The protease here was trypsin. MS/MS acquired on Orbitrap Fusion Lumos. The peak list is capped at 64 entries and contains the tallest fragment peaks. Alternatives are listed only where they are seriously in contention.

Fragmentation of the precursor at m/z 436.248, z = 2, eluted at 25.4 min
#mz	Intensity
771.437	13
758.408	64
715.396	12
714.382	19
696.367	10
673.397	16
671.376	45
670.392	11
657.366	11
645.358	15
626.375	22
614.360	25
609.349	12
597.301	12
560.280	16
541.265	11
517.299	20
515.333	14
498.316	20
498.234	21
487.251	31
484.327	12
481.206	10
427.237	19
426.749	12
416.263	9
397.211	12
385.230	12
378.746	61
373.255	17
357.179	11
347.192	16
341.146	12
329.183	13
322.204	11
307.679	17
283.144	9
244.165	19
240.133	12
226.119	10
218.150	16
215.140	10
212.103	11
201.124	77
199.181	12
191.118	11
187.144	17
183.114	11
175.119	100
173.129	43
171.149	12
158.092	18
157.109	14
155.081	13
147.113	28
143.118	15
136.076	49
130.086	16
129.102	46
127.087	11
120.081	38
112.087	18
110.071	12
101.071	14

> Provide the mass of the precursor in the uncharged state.
That works out to 870.481 Da: (m/z − 1.00728) × 2.

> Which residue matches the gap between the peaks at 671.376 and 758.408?
Peak-to-peak difference 87.032; matches serine (S), residue mass 87.032.

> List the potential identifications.
LSGPGLEAK
Reliability: secure, 99%

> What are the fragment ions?
- y(1), 147.113
- y(2), 218.150
- y(3), 347.192
- y(5), 517.299
- y(6)(2+), 307.679
- y(7), 671.376
- y(8), 758.408
- b(2), 201.124
- y(1)-H2O, 129.102
- y(1)-NH3, 130.086
- y(3)-H2O, 329.183
- b(2)-H2O, 183.114
- b(3)-H2O, 240.133
- a(2), 173.129
- internal GPG, 212.103
- internal PGLE, 397.211

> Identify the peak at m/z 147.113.
m/z 147.113 = y(1); the last residue (K), charge 1+.

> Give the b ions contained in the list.
b2.

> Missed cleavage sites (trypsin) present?
None present.